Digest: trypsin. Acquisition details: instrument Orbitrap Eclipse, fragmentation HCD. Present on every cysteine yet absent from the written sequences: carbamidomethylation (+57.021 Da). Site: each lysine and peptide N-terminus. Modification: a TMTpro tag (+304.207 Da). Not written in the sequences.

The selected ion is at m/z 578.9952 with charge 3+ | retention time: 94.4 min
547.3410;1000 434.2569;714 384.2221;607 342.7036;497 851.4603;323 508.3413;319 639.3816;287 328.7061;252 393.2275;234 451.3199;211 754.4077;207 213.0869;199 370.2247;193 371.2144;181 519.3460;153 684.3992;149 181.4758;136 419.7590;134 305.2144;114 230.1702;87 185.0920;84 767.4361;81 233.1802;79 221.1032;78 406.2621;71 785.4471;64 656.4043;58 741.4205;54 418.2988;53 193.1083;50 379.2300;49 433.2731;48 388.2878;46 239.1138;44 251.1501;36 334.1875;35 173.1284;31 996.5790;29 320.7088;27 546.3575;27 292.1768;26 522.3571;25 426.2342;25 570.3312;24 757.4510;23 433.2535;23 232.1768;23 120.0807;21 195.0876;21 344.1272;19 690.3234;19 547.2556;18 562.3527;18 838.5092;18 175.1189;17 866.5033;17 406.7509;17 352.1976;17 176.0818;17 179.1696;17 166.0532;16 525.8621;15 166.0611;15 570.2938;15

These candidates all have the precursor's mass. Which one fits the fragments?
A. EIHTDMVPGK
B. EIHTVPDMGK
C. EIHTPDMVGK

Best fit: B
Matches (b and y ions) = 8 for A, 12 for B and 8 for C.

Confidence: 99%
What each peak is: PD-CO internal 185.0920, PD internal 213.0869, HT-H2O internal 221.1032, HT internal 239.1138, IH internal 251.1501, tag ion 305.2144, IHT-H2O internal 334.1875, b3^2+ 342.7036, PDM internal 344.1272, IHT internal 352.1976, b4-H2O^2+ 384.2221, b4^2+ 393.2275, a1 406.2621, y5^2+ 426.2342, b1 434.2569, y1 451.3199, y2 508.3413, a2 519.3460, b2 547.3410, y3 639.3816, a3 656.4043, b3 684.3992, y4 754.4077, a4 757.4510, b4-H2O 767.4361, b4 785.4471, y5 851.4603, b5-H2O 866.5033